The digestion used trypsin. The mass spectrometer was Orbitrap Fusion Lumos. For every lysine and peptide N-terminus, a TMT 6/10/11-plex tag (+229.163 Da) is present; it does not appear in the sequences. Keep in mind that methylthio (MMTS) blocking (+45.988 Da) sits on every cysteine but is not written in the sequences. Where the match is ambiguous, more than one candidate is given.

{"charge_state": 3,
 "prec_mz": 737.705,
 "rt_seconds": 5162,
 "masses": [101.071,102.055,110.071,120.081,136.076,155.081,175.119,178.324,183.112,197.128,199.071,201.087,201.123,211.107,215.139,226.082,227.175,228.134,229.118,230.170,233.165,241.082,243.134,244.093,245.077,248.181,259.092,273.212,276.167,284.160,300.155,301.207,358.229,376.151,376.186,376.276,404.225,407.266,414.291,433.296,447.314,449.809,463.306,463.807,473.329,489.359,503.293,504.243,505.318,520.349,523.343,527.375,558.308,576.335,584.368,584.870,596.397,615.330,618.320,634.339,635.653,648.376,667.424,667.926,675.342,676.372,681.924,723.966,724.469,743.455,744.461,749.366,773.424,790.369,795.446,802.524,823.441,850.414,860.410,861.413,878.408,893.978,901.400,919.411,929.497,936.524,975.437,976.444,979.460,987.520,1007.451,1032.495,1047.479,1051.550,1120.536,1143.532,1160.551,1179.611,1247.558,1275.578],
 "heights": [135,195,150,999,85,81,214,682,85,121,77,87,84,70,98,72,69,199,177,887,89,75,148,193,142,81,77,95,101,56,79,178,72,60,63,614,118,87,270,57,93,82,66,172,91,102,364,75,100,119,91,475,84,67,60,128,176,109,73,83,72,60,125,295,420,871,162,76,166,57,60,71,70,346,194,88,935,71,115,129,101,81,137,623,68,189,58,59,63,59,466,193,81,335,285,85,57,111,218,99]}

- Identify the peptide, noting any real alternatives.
  1. ALLCFLDQLEDGDVQTR, 0.99

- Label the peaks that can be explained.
  101.071 -> imm(Q) | 102.055 -> imm(E) | 120.081 -> imm(F) | 175.119 -> y1 | 201.123 -> internal LD-CO | 215.139 -> internal LE-CO | 227.175 -> internal LL | 228.134 -> internal VQ | 229.118 -> internal LD | 230.170 -> cleaved tag | 243.134 -> internal LE | 244.093 -> internal DQ | 245.077 -> internal ED | 273.212 -> a1 | 276.167 -> y2 | 301.207 -> b1 | 376.186 -> internal FLD | 404.225 -> y3 | 414.291 -> b2 | 503.293 -> y4 | 504.243 -> internal FLDQ | 527.375 -> b3 | 618.320 -> y5 | 648.376 -> a4 | 675.342 -> y6 | 676.372 -> b4 | 790.369 -> y7 | 795.446 -> a5 | 823.441 -> b5 | 901.400 -> y8-H2O | 919.411 -> y8 | 936.524 -> b6 | 1032.495 -> y9 | 1051.550 -> b7 | 1143.532 -> y10-NH3 | 1160.551 -> y10 | 1179.611 -> b8 | 1275.578 -> y11